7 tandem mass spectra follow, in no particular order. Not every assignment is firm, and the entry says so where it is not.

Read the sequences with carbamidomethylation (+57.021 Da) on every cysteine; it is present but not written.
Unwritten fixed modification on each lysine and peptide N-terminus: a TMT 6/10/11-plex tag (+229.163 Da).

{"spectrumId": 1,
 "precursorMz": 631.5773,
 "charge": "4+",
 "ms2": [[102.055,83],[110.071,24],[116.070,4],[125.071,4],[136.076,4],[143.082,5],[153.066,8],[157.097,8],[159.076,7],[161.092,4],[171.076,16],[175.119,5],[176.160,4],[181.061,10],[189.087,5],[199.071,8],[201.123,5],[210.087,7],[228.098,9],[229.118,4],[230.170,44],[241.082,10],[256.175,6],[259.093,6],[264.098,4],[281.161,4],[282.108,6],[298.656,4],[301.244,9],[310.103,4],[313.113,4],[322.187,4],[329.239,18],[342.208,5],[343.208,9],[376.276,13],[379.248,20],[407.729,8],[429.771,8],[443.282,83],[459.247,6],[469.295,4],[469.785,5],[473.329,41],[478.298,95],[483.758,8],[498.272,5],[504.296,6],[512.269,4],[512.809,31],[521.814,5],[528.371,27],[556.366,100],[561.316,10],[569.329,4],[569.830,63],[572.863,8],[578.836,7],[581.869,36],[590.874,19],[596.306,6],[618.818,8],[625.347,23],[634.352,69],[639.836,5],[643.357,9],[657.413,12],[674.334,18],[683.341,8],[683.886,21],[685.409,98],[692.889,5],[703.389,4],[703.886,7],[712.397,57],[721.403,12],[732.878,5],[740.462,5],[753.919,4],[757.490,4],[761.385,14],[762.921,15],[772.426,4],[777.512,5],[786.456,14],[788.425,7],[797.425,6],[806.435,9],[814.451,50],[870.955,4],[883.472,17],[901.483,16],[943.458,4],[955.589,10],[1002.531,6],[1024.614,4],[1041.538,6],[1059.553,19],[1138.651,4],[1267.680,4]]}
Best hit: VNLEESTGVENS[+79.9663]PTGARPK [99%]
Calculated mass: 2522.2783 Da
Source protein: Sec1 family domain-containing protein 1 (Scfd1, Q62991)
Residues: 287-305
Organism: Rattus norvegicus
Order not shown by the fragments: N11-S12, G15-R17
Annotation: 556.366 [b3], 685.409 [b4], 478.298 [y7^2+], 443.282 [b2], 102.055 [E immonium], 634.352 [y10-H3PO4^2+], 569.830 [y9-H3PO4^2+], 712.397 [y12-H3PO4^2+], 814.451 [b5], 230.170 [cleaved tag], 473.329 [y2], 512.809 [y8-H3PO4^2+], 528.371 [a3], 683.886 [y11-H3PO4^2+], 379.248 [y5^2+], 1059.553 [b8], 329.239 [b1], 674.334 [y10-H2O^2+], 883.472 [b6-H2O], 901.483 [b6], 171.076 [internal ST-H2O], 762.921 [y13-H3PO4^2+], 786.456 [a5], 761.385 [y12^2+], 376.276 [y1], 657.413 [a4], 955.589 [y7], 241.082 [internal EE-H2O], 806.435 [y14-H3PO4^2+], 301.244 [a1], 429.771 [y6^2+], 157.097 [internal GV], 683.341 [y10^2+], 618.818 [y9^2+], 159.076 [internal TG], 797.425 [b5-NH3], 259.093 [internal EE], 1002.531 [b7], 1041.538 [b8-H2O], 469.785 [y7-NH3^2+], 201.123 [internal VE-CO], 732.878 [y11^2+], 189.087 [internal ST], 740.462 [y5-NH3], 469.295 [y7-H2O^2+], 229.118 [internal VE], 1024.614 [y8-H3PO4], 757.490 [y5], 161.092 [internal ST-CO], 1138.651 [y9-H3PO4], 870.955 [y15-H3PO4^2+]

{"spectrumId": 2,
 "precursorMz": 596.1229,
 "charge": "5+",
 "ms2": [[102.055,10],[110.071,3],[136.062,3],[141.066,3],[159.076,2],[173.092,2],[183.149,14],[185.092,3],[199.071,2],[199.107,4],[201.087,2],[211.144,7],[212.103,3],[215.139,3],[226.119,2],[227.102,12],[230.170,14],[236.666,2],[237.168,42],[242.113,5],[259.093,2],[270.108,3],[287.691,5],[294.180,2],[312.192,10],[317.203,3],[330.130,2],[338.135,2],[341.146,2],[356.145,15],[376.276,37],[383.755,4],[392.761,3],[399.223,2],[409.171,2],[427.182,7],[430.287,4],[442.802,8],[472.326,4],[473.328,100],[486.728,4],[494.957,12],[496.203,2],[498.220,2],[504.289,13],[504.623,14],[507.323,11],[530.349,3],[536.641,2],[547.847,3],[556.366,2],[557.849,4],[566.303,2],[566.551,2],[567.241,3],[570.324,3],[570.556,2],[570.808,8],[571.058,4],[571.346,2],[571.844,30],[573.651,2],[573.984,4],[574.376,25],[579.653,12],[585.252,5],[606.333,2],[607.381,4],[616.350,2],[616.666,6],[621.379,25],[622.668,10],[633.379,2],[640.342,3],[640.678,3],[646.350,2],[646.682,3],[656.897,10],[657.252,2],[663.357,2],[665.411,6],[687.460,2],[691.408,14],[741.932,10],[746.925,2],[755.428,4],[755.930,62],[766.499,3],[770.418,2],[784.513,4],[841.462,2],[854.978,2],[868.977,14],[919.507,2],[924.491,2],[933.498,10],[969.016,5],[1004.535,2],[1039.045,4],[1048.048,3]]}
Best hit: SLPKEEVAS[+79.9663]EPEEAASPITPK [80%]; alternatively SLPKEEVASEPEEAAS[+79.9663]PITPK [20%]
Annotation, taking the likeliest candidate: 473.328 [y2], 755.930 [b10-H3PO4^2+], 237.168 [y2^2+], 376.276 [y1], 571.844 [b6^2+], 574.376 [y3], 621.379 [b7^2+], 356.145 [internal EPE], 230.170 [cleaved tag], 868.977 [b12-H3PO4^2+], 183.149 [internal LP-CO], 691.408 [b9-H3PO4^2+], 227.102 [internal EP], 507.323 [b5^2+], 312.192 [internal PIT], 933.498 [b13-H3PO4^2+], 102.055 [E immonium], 656.897 [b8^2+], 442.802 [b4^2+], 427.182 [internal PEEA], 211.144 [internal LP], 585.252 [internal PEEAAS], 287.691 [y3^2+], 969.016 [b14-H3PO4^2+], 199.107 [internal TP], 430.287 [b2], 784.513 [y5], 383.755 [y5-H2O^2+], 766.499 [y5-H2O], 317.203 [b1], 1048.048 [b16-H3PO4^2+], 392.761 [y5^2+], 215.139 [internal IT], 141.066 [internal AS-H2O], 185.092 [internal SP], 687.460 [y4], 1004.535 [b15-H3PO4^2+], 498.220 [internal PEEAA], 399.223 [internal SPIT], 556.366 [y3-H2O], 259.093 [internal EE], 159.076 [internal AS], 338.135 [internal EPE-H2O], 294.180 [internal PIT-H2O], 173.092 [internal EA-CO], 201.087 [internal EA], 616.350 [internal KEE], 330.130 [internal EEA]

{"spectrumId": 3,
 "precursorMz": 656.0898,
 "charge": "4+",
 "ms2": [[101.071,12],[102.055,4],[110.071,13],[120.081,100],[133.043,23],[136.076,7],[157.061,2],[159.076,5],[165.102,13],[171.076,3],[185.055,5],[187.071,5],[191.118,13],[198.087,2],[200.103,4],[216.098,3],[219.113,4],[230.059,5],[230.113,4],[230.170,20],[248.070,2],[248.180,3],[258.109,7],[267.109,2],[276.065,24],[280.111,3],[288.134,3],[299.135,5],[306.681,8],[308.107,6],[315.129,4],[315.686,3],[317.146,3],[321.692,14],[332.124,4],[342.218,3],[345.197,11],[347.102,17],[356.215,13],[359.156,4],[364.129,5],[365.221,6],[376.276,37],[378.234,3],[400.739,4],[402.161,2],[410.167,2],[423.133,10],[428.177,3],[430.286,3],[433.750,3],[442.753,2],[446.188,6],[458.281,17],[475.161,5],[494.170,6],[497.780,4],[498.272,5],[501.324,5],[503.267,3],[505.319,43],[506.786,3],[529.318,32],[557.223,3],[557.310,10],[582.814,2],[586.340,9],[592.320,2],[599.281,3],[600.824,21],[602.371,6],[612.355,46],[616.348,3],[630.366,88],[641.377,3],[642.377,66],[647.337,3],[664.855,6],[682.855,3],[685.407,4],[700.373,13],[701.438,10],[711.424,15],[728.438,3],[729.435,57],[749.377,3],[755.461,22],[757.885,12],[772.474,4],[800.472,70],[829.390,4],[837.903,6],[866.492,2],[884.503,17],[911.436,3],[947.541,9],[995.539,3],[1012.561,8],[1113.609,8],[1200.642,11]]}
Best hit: DLATVAFCDAQSTQEIHEK [99%]
Calculated mass: 2620.3209 Da
Source protein: C-terminal-binding protein 2 (Ctbp2, Q9EQH5)
Residues: 53-71
Organism: Rattus norvegicus
Order not shown by the fragments: none
Annotation: 120.081 [F immonium], 630.366 [b4], 800.472 [b6], 642.377 [y3], 729.435 [b5], 612.355 [b4-H2O], 505.319 [y2], 376.276 [y1], 529.318 [b3], 276.065 [internal CD], 133.043 [C(cam) immonium], 755.461 [y4], 600.824 [y8^2+], 230.170 [cleaved tag], 458.281 [b2], 884.503 [y5], 347.102 [internal CDA], 711.424 [b5-H2O], 321.692 [y3^2+], 191.118 [internal AF-CO], 110.071 [H immonium], 700.373 [y10^2+], 757.885 [y11^2+], 101.071 [Q immonium], 345.197 [b1], 1200.642 [y8], 557.310 [y7^2+], 701.438 [a5], 423.133 [internal FCD], 947.541 [b7], 1113.609 [y7], 1012.561 [y6], 258.109 [internal QE], 664.855 [y9^2+], 308.107 [internal FC], 837.903 [y12^2+], 446.188 [internal STQE], 494.170 [internal AFCD], 602.371 [a4], 299.135 [internal QST-H2O], 498.272 [y6-NH3^2+], 475.161 [internal CDAQ], 501.324 [a3], 187.071 [internal DA], 159.076 [internal DA-CO], 359.156 [internal TQE], 200.103 [internal AQ], 102.055 [E immonium], 230.113 [internal TQ], 315.129 [internal DAQ], 772.474 [a6], 497.780 [y6-H2O^2+], 829.390 [y12-NH3^2+], 219.113 [internal AF], 378.234 [y4^2+], 430.286 [a2], 995.539 [y6-NH3], 216.098 [internal QS], 506.786 [y6^2+], 280.111 [internal FC-CO], 749.377 [y11-NH3^2+], 433.750 [y5-H2O^2+], 317.146 [internal QST], 911.436 [y13^2+], 267.109 [internal HE], 198.087 [internal QS-H2O], 248.070 [internal CD-CO], 442.753 [y5^2+], 402.161 [internal DAQS], 866.492 [y5-H2O]

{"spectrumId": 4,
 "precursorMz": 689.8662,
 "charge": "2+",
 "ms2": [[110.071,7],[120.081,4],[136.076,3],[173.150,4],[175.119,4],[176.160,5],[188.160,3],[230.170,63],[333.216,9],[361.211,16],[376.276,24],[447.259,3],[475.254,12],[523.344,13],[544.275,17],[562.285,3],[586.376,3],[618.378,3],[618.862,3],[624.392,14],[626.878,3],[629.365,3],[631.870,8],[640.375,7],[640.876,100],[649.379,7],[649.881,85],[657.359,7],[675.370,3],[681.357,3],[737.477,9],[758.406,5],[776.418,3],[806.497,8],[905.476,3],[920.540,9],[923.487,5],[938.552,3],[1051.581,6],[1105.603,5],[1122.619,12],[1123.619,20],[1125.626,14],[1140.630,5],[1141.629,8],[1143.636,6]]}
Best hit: MNS[+79.9663]LTFK [98%]
Calculated mass: 1377.7133 Da
Order not shown by the fragments: none
Annotation: 640.876 [prec-H3PO4^2+], 230.170 [cleaved tag], 376.276 [y1], 544.275 [b3-H3PO4], 361.211 [b1], 624.392 [y3], 523.344 [y2], 475.254 [b2], 333.216 [a1], 737.477 [y4], 920.540 [y6-H3PO4], 806.497 [y5-H3PO4], 657.359 [b4-H3PO4], 758.406 [b5-H3PO4], 120.081 [F immonium], 447.259 [a2], 905.476 [b6-H3PO4], 681.357 [prec-NH3^2+]

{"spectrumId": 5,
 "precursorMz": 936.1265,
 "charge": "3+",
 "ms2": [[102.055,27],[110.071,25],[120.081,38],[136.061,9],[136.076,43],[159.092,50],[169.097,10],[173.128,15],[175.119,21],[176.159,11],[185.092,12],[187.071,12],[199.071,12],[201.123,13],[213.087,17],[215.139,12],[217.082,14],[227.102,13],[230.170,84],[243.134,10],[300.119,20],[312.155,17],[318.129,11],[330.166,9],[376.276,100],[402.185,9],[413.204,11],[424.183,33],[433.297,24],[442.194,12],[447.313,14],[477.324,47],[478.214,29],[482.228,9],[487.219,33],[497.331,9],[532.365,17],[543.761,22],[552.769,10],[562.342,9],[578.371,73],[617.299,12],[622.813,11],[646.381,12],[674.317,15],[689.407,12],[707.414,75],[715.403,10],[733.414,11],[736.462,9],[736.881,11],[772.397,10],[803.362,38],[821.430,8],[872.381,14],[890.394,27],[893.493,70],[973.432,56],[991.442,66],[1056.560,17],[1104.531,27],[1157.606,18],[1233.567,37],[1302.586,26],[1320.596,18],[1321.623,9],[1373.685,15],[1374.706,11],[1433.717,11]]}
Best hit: EEEGESTLESLSETYWETTK [99%]
Calculated mass: 2805.3486 Da
Source protein: Tripeptidyl-peptidase 2 (Tpp2, Q64560)
Residues: 1153-1172
Organism: Rattus norvegicus
Order not shown by the fragments: E1-E3, S12-E13
Annotation: 376.276 [y1], 230.170 [cleaved tag], 707.414 [y4], 578.371 [y3], 893.493 [y5], 991.442 [b7], 973.432 [b7-H2O], 159.092 [W immonium], 477.324 [y2], 136.076 [Y immonium], 803.362 [b5], 1233.567 [b9], 102.055 [E immonium], 890.394 [b6], 1104.531 [b8], 1302.586 [b10-H2O], 300.119 [internal EST-H2O], 1320.596 [b10], 1157.606 [y7], 1056.560 [y6], 312.155 [internal LES-H2O], 173.128 [internal SL-CO], 674.317 [b4], 1373.685 [y9], 217.082 [internal ES], 872.381 [b6-H2O], 201.123 [internal SL], 617.299 [b3], 199.071 [internal ES-H2O], 187.071 [internal EG], 689.407 [y4-H2O], 215.139 [internal TL], 318.129 [internal EST], 243.134 [internal LE], 330.166 [internal LES]

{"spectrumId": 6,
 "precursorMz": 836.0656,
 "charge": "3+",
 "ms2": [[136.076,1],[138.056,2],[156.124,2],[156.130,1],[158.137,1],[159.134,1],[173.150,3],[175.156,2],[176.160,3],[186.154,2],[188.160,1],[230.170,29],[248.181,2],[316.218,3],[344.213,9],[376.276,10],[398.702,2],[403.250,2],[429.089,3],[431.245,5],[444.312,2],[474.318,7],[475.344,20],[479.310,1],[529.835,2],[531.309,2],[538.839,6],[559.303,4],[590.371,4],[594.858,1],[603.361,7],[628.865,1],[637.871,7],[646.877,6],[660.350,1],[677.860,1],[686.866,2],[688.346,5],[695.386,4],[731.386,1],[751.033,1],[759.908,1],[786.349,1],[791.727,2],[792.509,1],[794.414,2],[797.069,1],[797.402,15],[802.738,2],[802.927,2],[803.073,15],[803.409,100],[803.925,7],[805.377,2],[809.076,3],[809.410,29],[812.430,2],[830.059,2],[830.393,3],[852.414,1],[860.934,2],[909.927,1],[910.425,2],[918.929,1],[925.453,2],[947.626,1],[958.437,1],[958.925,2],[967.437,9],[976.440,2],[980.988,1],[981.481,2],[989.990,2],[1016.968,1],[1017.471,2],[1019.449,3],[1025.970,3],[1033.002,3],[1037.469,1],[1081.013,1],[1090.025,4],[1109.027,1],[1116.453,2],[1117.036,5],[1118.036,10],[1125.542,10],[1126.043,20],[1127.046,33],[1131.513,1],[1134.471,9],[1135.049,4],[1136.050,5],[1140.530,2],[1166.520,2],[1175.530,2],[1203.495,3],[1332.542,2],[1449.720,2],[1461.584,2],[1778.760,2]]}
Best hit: NSQEDSEDS[+79.9663]EEKDVK [99%]
Calculated mass: 2505.1728 Da
Order not shown by the fragments: S6-E7
Annotation: 803.409 [prec-H3PO4^3+], 230.170 [cleaved tag], 475.344 [y2], 376.276 [y1], 344.213 [b1], 1134.471 [b8], 967.437 [b13-H3PO4^2+], 637.871 [y7-H3PO4^2+], 474.318 [y4^2+], 603.361 [y6^2+], 538.839 [y5^2+], 688.346 [b4], 431.245 [b2], 590.371 [y3], 559.303 [b3], 695.386 [y8-H3PO4^2+], 830.393 [prec-NH3^3+], 316.218 [a1], 1033.002 [y14-H3PO4^2+], 1203.495 [b9-H3PO4], 1019.449 [b7], 403.250 [a2], 860.934 [y11-H3PO4^2+], 1017.471 [b14-H3PO4^2+ M+1], 830.059 [prec-H2O^3+], 686.866 [y7^2+], 531.309 [a3], 925.453 [y12-H3PO4^2+], 1461.584 [b11-H3PO4], 910.425 [y11^2+ M+1], 529.835 [y5-H2O^2+], 1332.542 [b10-H3PO4], 677.860 [y7-H2O^2+], 947.626 [y4], 852.414 [y10^2+], 759.908 [y9-H3PO4^2+], 660.350 [a4], 1016.968 [b14-H3PO4^2+], 909.927 [y11^2+], 786.349 [b5-NH3]

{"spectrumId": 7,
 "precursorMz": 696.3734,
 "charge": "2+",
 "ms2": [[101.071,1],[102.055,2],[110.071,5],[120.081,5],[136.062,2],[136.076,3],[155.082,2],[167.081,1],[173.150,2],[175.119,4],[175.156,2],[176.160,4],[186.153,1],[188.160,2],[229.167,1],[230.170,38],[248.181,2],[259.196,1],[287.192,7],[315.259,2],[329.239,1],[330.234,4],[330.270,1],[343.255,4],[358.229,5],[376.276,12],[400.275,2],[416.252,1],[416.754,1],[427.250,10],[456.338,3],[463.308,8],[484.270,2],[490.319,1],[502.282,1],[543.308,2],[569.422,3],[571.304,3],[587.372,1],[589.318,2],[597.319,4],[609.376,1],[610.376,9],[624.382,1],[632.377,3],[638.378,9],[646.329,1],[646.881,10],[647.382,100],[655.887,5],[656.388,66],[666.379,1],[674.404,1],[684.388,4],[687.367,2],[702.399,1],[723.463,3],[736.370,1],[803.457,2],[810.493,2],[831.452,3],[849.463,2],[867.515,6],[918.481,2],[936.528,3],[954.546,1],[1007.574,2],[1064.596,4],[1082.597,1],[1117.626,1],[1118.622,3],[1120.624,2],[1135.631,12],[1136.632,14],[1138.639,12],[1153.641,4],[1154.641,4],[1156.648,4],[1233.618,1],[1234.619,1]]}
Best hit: GAS[+79.9663]GSIFSK [98%]
Calculated mass: 1390.7263 Da
Source protein: Serine/threonine-protein kinase MARK2 (Mark2, O08679)
Residues: 572-580
Organism: Rattus norvegicus
Order not shown by the fragments: none
Annotation: 647.382 [prec-H3PO4^2+], 230.170 [cleaved tag], 376.276 [y1], 427.250 [b3-H3PO4], 610.376 [y3], 463.308 [y2], 287.192 [b1], 867.515 [y6], 358.229 [b2], 120.081 [F immonium], 330.234 [a2], 684.388 [b6-H3PO4], 936.528 [y7-H3PO4], 571.304 [b5-H3PO4], 831.452 [b7-H3PO4], 723.463 [y4], 810.493 [y5], 484.270 [b4-H3PO4], 687.367 [prec-H2O^2+], 918.481 [b8-H3PO4], 1007.574 [y8-H3PO4], 259.196 [a1]

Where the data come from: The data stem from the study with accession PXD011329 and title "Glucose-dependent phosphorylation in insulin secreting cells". Sample origin: Rattus norvegicus. Protease: trypsin. Spectrometer: LTQ Orbitrap Elite.